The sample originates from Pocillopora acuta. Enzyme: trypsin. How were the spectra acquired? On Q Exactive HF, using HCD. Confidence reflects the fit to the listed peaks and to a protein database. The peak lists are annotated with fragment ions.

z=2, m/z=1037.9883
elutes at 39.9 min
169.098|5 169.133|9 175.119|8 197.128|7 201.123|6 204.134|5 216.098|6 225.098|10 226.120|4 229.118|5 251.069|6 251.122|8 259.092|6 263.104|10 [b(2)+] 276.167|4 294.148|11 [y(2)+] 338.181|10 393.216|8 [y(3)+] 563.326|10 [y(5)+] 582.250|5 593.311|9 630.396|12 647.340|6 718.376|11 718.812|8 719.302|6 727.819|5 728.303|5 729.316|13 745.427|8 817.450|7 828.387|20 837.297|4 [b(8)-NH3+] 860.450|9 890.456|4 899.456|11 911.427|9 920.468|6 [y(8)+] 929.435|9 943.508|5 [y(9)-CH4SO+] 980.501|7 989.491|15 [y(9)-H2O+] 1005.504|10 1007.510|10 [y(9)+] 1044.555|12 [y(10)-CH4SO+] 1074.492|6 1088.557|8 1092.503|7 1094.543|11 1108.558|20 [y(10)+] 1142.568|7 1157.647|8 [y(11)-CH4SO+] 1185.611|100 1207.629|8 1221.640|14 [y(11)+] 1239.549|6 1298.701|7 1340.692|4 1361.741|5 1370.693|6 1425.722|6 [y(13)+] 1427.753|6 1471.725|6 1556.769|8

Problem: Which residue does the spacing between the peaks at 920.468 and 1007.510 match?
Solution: The match is serine (S): gap 87.042, residue mass 87.032.

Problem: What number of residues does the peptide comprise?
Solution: 19 amino acid residues.

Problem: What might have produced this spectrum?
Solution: FDTNGDGFITSDELGLVM(+15.99)K - 99%

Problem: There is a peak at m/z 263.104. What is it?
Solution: m/z 263.104, ion b(2)+, the first 2 residues (FD), charge 1+.

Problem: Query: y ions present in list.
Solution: y2, y3, y5, y8, y9, y10, y11 and y13.